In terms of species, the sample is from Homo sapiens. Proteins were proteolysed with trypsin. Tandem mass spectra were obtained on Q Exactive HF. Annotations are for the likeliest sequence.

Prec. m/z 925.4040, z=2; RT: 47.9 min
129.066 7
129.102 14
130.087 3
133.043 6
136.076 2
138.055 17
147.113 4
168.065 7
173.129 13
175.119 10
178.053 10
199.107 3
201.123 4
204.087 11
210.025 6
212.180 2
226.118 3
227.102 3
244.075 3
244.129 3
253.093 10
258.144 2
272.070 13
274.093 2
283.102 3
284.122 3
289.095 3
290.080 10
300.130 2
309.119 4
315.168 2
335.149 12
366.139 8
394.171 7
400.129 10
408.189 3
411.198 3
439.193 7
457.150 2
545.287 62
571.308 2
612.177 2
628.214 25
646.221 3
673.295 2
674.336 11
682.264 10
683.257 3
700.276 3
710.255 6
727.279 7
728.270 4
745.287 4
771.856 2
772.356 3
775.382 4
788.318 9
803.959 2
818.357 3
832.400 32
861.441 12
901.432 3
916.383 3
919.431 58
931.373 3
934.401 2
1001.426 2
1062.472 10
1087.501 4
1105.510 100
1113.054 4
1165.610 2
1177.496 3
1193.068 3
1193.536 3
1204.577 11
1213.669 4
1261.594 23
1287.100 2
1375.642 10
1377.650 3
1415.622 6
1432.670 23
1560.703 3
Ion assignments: imm. C(cam) at 133.043; y1 at 175.119; internal-EP-CO at 199.107; internal-EP at 227.102; b2-H2O at 272.070; internal-C[Carbamidomethyl]Q at 289.095; b2 at 290.080; internal-QGN at 300.130; y2 at 335.149; b3-H2O at 400.129; b4-H2O at 457.150; y4 at 545.287; b6-H2O at 628.214; b6 at 646.221; y5 at 674.336; b7-H2O at 727.279; b7-NH3 at 728.270; b7 at 745.287; y14-H2O++ at 771.856; y14-NH3++ at 772.356; y6 at 775.382; y7 at 832.400; y8 at 919.431; b8 at 931.373; y9-H2O at 1087.501; y9 at 1105.510; y10 at 1204.577; y11 at 1261.594; y12 at 1375.642; y13-NH3 at 1415.622; y13 at 1432.670
Top candidate: EC[Carbamidomethyl]QGNGVWSGTEPIC[Carbamidomethyl]R [confident]
Mods: carbamidomethylation on C2 and carbamidomethylation on C15
Molecular formula: C75H116N24O27S2
Theoretical neutral mass: 1848.7883 Da
Share of listed intensity explained: 64%
Backbone bonds with an ion: 13 of 15
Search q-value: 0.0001
Protein: Complement C2 (C2, P06681)
Species: Homo sapiens